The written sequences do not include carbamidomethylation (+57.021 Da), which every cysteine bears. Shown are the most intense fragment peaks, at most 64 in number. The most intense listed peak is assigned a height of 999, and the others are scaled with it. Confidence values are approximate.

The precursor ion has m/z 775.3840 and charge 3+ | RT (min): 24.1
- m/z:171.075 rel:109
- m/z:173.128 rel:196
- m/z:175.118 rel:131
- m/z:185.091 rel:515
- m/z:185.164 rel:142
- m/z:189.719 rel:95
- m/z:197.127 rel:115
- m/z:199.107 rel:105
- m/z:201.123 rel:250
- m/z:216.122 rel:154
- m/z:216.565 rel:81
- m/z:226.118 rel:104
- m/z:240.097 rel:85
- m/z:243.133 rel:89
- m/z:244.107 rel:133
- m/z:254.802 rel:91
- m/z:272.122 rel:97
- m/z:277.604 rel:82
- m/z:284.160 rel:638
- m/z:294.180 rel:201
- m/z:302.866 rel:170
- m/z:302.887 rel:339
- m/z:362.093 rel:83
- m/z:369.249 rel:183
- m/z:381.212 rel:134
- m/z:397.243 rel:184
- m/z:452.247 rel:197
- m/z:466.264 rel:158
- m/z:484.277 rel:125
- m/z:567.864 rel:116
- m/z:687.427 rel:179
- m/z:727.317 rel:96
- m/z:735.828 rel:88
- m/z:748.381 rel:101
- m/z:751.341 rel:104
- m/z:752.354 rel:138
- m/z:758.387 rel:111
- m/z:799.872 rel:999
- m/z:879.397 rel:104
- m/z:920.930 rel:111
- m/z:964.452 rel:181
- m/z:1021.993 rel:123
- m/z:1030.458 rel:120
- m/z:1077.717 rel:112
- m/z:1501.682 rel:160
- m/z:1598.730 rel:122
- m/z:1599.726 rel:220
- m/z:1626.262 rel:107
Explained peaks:
y2 +FK	294.18
y3 +S	381.21
y4 +A	452.25
y9	1030.46
y14	1501.68
y14(2+)	751.34
y15 +P	1598.73
y15(2+)	799.87
y17(2+) +IE	920.93
y18(2+) +S	964.45
b2 +SP	185.09
b3 +V	284.16
b4 +I	397.24
b5 +S	484.28
b5-H2O	466.26
a4	369.25
IS-CO internal	173.13
PV internal	197.13
IS internal	201.12
IE internal	243.13
PSS internal	272.12
y15 M+1	1599.73
Plausible peptides:
- SPVISIEPPSSTVQQGQDASFK with a sodium ion in place of a proton (+21.982 Da) (unlocalised) [40%]
- something else [60%]
Neutral mass: 2323.130 Da

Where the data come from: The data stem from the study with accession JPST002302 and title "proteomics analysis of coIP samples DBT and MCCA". The material is from Mus musculus. Sample conditions: treatment: anti-DBT antibody pull-down. Proteins were subjected to digestion with trypsin. Spectra were acquired by HCD fragmentation; the instrument was Q Exactive.